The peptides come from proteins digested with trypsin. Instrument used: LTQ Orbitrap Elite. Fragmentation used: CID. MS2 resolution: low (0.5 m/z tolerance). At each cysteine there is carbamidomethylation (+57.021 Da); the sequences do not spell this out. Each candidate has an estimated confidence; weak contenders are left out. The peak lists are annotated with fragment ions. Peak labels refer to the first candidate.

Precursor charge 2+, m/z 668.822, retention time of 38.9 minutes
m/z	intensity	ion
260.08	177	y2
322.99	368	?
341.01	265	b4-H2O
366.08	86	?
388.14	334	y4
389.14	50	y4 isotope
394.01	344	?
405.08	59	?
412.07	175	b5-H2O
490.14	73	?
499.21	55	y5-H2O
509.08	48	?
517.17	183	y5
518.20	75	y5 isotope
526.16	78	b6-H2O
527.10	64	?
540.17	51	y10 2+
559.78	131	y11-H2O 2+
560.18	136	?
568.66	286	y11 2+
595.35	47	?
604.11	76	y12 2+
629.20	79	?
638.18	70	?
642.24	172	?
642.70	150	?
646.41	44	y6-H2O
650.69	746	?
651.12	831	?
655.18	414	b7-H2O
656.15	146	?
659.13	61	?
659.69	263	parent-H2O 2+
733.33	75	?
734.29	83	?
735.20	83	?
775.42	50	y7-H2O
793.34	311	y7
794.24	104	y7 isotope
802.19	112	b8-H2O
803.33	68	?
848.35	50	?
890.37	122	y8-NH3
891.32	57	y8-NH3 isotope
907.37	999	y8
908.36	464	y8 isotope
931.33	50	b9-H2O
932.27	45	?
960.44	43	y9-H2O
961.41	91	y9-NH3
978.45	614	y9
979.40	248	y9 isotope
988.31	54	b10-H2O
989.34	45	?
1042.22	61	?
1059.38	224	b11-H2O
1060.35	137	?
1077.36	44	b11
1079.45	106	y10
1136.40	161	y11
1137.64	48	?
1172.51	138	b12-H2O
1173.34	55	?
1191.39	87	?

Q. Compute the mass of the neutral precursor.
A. From (m/z − 1.00728) × 2 we get 1335.629 Da.

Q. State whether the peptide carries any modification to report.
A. No reportable modification.

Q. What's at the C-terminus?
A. K (lysine).

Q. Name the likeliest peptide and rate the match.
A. {"EAGTANEFEGAIK": "firm, 99%"}

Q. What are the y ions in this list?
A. y2, y4, y5, y7, y8, y9, y10, y11 and y12.

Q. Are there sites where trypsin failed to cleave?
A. No, none.

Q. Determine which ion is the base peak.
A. m/z 907.37 = y8; the last 8 residues (NEFEGAIK), charge 1+.